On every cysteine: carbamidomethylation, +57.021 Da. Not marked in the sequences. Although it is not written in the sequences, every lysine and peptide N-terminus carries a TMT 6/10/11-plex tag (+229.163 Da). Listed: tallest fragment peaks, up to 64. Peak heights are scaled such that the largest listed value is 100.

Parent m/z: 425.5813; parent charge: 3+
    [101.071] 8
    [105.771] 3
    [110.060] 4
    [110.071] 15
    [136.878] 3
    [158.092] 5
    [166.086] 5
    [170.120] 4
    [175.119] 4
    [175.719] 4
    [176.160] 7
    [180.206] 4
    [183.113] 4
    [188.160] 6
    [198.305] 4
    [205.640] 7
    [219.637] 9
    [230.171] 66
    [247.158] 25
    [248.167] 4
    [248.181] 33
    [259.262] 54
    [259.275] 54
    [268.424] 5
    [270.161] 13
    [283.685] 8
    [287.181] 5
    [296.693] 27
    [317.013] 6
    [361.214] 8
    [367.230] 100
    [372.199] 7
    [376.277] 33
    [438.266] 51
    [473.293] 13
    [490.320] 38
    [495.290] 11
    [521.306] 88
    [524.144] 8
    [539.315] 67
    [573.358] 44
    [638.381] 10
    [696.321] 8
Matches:
  HATVM(ox)NK, 0.99
Mods: oxidation on M5 | Calculated mass: 1273.7218 Da | Error: +0.2 ppm | Backbone bonds with an ion: 6 of 6 | Source protein: Aldose 1-epimerase (galM, P39840) | Location: 159-165 | Precursor neutral mass: 1273.722 Da | Stretches of unproven order: none
Peak identities: 376.277: y1, 490.320: y2, 367.230: b1, 438.266: b2, 219.637: b2^2+, 539.315: b3, 270.161: b3^2+, 638.381: b4, 473.293: y2-NH3, 573.358: y3-CH4SO, 521.306: b3-H2O, 110.071: H immonium, 230.171: tag ion

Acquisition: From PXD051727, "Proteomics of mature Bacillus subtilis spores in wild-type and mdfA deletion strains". The biological source of the sample is Bacillus subtilis PY79. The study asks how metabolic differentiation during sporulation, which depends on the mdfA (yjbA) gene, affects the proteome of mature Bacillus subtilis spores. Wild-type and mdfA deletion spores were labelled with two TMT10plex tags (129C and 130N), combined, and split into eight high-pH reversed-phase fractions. Experimental condition: strain: PY79; material: mature spores; extract: high pH reversed-phase peptide fraction; fraction: 7. The protease here was trypsin. What were the spectra measured on? Orbitrap Fusion.